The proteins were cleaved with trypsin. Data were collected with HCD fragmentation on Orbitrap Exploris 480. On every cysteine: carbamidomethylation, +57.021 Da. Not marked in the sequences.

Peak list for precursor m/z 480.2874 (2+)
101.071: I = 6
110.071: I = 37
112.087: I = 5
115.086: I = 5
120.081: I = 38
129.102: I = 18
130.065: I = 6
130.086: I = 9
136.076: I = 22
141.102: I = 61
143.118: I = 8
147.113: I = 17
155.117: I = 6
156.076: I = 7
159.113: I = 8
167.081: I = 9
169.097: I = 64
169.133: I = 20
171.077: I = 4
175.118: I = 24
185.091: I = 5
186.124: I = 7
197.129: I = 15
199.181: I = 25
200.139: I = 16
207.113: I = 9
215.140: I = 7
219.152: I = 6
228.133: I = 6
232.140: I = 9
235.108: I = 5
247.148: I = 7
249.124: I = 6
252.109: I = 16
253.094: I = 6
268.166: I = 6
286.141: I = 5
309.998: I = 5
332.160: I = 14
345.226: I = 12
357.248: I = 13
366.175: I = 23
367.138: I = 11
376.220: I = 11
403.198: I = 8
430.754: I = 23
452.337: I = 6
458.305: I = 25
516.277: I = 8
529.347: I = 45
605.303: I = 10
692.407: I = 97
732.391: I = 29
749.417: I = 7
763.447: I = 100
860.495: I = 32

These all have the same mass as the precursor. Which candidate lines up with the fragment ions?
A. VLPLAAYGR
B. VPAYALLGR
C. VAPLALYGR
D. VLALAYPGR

B, sequence VPAYALLGR. Matches (b and y ions) = 4 for A, 11 for B, 6 for C and 4 for D.

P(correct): 0.99
Fragment matches:
  112.087 immonium R-NH3
  136.076 immonium Y
  141.102 internal PA-CO
  169.097 internal PA
  169.133 a2
  175.118 y1
  197.129 b2
  207.113 internal AY-CO
  232.140 y2
  235.108 internal AY
  268.166 b3
  332.160 internal PAY
  345.226 y3
  403.198 internal PAYA
  430.754 y8 2+
  458.305 y4
  529.347 y5
  692.407 y6
  763.447 y7
  860.495 y8